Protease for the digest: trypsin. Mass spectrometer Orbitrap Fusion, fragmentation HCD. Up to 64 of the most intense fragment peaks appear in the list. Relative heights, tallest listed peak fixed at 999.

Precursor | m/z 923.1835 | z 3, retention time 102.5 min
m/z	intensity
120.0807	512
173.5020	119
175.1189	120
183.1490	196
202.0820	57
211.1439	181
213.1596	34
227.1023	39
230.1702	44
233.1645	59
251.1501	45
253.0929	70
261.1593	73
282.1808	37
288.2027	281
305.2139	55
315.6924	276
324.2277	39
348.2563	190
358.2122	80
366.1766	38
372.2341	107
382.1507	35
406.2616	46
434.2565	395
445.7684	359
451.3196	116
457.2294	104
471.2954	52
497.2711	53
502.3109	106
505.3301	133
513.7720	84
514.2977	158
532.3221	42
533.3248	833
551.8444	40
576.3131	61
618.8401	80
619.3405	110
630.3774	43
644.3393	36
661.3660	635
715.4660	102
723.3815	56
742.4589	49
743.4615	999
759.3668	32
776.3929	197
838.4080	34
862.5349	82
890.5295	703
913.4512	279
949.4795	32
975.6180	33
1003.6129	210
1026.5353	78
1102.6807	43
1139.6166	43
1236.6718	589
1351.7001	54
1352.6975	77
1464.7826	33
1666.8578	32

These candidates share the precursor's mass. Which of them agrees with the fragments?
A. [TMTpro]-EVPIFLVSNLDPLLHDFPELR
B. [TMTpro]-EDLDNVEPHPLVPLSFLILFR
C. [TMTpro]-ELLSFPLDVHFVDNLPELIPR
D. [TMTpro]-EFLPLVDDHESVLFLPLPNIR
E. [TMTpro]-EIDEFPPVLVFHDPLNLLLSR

Best fit: A
Series b and y, matched ions: 21 for A, 2 for B, 2 for C, 4 for D and 2 for E.

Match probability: 99%
Fragment assignments:
ion	m/z
Imm-F	120.0807
y_1	175.1189
internal-PI-CO	183.1490
internal-SN	202.0820
internal-PI	211.1439
internal-LV	213.1596
internal-PE	227.1023
internal-IF-CO	233.1645
internal-LH	251.1501
internal-HD	253.0929
internal-IF	261.1593
y_2	288.2027
intact tag	305.2139
internal-PLL	324.2277
internal-PIF	358.2122
internal-LHD	366.1766
a_1	406.2616
b_1	434.2565
y_7++	457.2294
internal-PIFL	471.2954
y_4-NH3	497.2711
a_2	505.3301
y_8++	513.7720
y_4	514.2977
b_2	533.3248
internal-PLLHD	576.3131
y_10++	618.8401
y_10++ isotope	619.3405
b_3	630.3774
y_5-NH3	644.3393
y_5	661.3660
a_4	715.4660
internal-PLLHDF	723.3815
b_4	743.4615
y_6-NH3	759.3668
y_6	776.3929
a_5	862.5349
b_5	890.5295
y_7	913.4512
a_6	975.6180
b_6	1003.6129
y_8	1026.5353
b_7	1102.6807
y_9	1139.6166
y_10	1236.6718
y_11	1351.7001
y_11 isotope	1352.6975
y_12	1464.7826